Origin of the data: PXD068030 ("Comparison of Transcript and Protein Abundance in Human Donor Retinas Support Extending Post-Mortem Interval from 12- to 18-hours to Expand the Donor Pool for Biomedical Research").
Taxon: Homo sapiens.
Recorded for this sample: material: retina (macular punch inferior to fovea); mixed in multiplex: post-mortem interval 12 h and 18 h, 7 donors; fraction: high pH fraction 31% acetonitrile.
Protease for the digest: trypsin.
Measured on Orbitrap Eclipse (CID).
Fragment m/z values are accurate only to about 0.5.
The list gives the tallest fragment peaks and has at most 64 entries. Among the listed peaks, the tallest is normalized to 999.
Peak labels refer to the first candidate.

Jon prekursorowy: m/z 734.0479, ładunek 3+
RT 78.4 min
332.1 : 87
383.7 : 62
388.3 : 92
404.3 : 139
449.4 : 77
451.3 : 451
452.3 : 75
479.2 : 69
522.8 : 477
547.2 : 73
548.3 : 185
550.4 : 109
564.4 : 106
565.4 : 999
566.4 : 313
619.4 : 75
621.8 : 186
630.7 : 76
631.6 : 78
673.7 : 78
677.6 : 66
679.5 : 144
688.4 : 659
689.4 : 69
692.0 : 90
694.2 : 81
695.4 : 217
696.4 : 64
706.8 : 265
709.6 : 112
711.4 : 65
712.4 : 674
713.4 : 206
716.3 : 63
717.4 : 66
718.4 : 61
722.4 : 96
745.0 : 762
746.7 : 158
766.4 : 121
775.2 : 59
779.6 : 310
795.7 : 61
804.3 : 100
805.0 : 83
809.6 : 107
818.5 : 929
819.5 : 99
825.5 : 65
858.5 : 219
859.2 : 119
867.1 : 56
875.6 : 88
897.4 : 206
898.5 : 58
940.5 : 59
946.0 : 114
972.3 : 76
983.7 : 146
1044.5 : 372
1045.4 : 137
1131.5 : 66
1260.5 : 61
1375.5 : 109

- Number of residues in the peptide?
  13 residues long.

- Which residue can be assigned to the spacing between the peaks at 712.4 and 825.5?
  Here the gap is 113.1, a match for leucine or isoleucine (L/I) with its residue mass of 113.1.

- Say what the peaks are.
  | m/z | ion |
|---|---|
| 565.4 | y2 |
| 818.5 | b11²⁺ |
| 745.0 | b10²⁺ |
| 712.4 | y3 |
| 688.4 | b9²⁺ |
| 522.8 | b6²⁺ |
| 451.3 | y1 |
| 1044.5 | b6 |
| 695.4 | y3-NH3 |
| 897.4 | b5 |
| 713.4 | y3 13C |
| 621.8 | b8-H2O²⁺ |
| 548.3 | y2-NH3 |
| 679.5 | b9-H2O²⁺ |
| 404.3 | b1 |
| 1045.4 | b6 13C |
| 766.4 | b4 |
| 1375.5 | b9 |
| 809.6 | b11-H2O²⁺ |
| 875.6 | b12²⁺ |
| 619.4 | b3 |
| 452.3 | y1 13C |
| 1131.5 | b7 |
| 825.5 | y4 |
| 696.4 | y3-NH3 13C |
| 383.7 | b4²⁺ |
| 1260.5 | b8 |
| 940.5 | y5 |
| 898.5 | b5 13C |

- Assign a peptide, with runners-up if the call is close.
  (tmtpro)-VTNM(ox)MFSEDLFNK(tmtpro)
Match probability: 98%

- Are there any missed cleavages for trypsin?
  The peptide contains none.

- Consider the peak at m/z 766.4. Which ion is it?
  The peak at m/z 766.4 comes from b4, that is, the first 4 residues (VTNM), charge 1+.

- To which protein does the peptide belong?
  Interphotoreceptor matrix proteoglycan 2 (IMPG2, Q9BZV3), residues 907 to 919.

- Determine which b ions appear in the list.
  b1, b3, b4, b5, b6, b7, b8, b9, b10, b11 and b12.